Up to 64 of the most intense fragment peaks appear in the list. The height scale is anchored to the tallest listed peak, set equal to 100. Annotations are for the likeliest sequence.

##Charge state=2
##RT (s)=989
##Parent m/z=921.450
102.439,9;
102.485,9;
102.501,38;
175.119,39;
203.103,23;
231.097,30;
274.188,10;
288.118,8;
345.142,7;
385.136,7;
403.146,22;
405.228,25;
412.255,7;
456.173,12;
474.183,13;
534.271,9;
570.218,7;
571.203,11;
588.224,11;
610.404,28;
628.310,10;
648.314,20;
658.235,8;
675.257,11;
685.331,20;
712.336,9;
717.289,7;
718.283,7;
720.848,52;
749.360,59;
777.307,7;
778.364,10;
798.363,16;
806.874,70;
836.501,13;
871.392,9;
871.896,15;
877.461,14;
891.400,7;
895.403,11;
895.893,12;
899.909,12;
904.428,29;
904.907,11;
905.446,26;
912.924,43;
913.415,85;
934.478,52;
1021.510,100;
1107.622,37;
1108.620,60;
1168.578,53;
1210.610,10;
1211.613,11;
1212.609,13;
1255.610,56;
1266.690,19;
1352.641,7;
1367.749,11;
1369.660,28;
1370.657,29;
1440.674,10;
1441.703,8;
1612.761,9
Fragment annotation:
175.119  y1
610.404  y5
836.501  y7
1107.622  y10
717.289  b7-H2O
718.283  b7-NH3
Interpretation: MTDQTGTPSSPEPPKLR 90%
Modified residues: none; Chemical formula: C77H128N22O28S; Calculated mass: 1840.8989 Da; Share of listed intensity explained: 9%; Cleavages seen: 4 of 16; From protein: Uncharacterized protein (Amuc_0126, B2ULS6); Protein positions: 1-17; Stretches of unproven order: M1-T7, P8-S10, P11-E12, P13-L16
Likely interfering peptide: TEGDANSFSGKTNEMVR, 2+, precursor 921.91. Ions: b2 231.097, y2 274.188, b3 288.118, b4 403.146, y3 405.228, b5 474.183, y4 534.271, b6 588.224, y5 648.314, b7 675.257, y6 749.360, y7 877.461, y8 934.478, y9 1021.510, y10 1168.578, y11 1255.610, y12 1369.660

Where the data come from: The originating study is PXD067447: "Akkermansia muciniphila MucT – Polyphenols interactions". Taxonomy: Akkermansia muciniphila ATCC BAA-835. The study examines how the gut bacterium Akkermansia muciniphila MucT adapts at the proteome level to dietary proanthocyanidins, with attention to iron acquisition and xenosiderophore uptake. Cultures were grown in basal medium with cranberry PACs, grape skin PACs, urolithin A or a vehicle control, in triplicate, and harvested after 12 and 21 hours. Sample conditions: strain: MucT (ATCC BAA-835); material: cells; medium: basal medium; treatment: vehicle control; time: 12 h. Protein digestion was performed with trypsin. MS/MS on Orbitrap Exploris 480, fragmentation by HCD.